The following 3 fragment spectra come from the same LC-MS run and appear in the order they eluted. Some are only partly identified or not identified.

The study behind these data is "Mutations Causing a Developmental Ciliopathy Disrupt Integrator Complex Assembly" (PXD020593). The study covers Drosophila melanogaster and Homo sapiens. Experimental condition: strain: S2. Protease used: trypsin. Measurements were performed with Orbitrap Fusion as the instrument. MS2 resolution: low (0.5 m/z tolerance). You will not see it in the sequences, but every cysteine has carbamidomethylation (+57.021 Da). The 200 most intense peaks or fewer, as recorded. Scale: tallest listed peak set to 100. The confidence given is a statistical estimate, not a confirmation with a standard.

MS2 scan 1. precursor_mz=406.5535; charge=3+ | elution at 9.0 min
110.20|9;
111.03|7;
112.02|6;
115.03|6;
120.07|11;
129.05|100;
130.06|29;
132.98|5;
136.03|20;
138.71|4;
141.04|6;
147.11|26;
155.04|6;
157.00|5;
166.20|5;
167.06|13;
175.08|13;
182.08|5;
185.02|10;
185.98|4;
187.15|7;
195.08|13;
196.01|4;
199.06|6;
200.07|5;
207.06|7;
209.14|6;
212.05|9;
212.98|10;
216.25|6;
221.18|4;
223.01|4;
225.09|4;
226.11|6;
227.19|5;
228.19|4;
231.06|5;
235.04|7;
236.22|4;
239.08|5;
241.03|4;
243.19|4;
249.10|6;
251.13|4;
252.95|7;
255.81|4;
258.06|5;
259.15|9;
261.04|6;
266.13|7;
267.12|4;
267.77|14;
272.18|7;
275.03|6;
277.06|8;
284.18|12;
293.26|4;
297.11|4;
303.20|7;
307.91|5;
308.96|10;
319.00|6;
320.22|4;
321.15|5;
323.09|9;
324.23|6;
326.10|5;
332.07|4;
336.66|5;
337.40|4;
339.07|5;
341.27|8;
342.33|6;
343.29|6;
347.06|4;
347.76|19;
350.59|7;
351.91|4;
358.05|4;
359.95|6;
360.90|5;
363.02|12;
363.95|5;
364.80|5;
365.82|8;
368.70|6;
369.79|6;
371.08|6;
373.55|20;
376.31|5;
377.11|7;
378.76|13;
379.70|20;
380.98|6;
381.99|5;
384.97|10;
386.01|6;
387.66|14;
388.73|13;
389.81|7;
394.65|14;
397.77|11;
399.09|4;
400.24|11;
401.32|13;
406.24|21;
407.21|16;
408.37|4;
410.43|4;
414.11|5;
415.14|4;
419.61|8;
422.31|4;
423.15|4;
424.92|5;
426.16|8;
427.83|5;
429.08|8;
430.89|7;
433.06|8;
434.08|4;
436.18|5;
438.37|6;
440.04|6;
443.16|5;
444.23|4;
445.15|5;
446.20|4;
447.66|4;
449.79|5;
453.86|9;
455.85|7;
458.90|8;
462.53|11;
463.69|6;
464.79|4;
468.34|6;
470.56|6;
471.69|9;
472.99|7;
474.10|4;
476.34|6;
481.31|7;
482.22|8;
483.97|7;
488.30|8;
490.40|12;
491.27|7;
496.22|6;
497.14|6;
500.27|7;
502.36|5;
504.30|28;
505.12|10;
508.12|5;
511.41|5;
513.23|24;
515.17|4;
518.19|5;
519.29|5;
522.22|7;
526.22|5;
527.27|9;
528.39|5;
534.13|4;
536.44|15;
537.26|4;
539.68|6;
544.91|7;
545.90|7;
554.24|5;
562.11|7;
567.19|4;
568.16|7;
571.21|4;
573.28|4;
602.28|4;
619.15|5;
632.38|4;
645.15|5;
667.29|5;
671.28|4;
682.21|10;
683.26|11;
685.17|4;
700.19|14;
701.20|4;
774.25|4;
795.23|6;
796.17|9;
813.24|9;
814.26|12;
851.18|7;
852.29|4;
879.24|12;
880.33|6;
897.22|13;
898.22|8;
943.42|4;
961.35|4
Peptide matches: not identified

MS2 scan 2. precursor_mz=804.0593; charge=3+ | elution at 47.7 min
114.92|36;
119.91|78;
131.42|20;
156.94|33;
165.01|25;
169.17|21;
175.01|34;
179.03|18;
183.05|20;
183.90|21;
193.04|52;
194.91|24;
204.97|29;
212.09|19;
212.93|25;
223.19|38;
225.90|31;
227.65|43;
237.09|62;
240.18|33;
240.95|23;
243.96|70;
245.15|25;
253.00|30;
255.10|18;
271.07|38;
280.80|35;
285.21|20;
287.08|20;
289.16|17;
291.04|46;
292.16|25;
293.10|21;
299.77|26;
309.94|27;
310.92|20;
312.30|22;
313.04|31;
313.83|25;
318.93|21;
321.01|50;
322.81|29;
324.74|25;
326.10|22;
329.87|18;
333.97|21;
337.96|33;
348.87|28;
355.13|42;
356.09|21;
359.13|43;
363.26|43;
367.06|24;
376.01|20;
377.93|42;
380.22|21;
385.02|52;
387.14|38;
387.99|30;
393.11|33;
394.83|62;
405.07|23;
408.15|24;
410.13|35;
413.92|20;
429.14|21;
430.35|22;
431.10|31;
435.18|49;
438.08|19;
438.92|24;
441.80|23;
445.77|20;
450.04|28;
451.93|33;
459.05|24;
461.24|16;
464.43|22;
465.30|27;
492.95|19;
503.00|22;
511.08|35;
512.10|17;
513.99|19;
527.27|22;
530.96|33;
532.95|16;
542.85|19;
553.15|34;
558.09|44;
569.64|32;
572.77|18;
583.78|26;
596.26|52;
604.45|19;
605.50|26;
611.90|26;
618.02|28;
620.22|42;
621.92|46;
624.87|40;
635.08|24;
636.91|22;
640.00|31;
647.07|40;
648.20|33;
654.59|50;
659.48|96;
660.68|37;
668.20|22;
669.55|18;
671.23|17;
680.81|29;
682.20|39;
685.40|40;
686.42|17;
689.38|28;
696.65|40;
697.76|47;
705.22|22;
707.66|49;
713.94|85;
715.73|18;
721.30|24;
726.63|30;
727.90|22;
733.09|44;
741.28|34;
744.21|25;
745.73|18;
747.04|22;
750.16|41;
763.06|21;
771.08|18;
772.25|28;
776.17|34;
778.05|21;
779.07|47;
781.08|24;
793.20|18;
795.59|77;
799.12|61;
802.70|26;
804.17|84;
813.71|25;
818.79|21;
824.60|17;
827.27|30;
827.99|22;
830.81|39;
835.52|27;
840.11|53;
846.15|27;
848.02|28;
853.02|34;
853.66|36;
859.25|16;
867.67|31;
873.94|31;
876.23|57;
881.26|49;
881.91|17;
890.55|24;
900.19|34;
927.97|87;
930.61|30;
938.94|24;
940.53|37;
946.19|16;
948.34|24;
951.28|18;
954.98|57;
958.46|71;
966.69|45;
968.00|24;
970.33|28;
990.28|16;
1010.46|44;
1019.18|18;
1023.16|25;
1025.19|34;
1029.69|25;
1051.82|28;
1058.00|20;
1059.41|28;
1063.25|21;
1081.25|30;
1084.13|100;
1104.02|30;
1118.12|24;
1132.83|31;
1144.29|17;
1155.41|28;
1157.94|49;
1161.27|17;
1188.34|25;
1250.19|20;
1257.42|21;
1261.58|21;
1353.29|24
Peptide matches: no reliable match

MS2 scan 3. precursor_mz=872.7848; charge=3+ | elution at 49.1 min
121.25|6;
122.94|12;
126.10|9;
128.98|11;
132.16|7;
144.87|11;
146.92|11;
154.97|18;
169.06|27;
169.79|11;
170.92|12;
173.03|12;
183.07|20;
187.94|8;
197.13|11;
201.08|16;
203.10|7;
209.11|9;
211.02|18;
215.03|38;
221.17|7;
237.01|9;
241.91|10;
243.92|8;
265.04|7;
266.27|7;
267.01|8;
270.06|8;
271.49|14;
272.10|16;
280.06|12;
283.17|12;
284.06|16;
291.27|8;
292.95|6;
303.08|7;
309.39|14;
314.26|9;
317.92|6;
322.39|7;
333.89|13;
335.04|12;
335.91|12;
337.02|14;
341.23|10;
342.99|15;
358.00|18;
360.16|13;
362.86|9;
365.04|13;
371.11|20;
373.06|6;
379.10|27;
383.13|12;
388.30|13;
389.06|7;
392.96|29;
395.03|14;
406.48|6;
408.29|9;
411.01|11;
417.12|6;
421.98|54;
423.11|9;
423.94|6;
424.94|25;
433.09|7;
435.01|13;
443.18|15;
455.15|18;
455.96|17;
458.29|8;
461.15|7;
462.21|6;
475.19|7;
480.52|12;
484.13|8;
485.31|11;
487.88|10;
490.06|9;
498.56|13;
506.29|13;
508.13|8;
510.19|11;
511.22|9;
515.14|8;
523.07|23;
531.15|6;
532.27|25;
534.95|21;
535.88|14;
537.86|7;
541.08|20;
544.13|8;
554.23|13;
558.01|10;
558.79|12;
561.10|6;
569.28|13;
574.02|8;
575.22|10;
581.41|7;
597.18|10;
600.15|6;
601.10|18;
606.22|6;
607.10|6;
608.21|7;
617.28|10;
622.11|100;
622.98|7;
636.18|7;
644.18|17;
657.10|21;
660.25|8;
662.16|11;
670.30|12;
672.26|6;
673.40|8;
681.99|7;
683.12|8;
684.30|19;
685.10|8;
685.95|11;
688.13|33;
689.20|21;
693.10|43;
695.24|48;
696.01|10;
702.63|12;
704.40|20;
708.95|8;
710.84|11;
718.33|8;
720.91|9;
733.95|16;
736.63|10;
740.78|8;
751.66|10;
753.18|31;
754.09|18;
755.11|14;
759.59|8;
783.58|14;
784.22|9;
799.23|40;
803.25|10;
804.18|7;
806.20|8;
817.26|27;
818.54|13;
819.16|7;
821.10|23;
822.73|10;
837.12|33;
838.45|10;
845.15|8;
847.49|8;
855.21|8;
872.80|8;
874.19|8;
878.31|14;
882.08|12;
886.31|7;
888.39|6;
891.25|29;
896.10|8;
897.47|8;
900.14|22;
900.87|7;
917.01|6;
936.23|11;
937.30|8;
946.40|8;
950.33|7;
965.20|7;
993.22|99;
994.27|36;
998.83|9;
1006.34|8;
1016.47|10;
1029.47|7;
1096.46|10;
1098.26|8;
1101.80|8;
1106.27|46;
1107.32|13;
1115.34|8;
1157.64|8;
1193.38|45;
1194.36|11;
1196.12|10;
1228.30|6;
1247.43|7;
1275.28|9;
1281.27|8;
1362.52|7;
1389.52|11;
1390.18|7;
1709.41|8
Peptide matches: not identified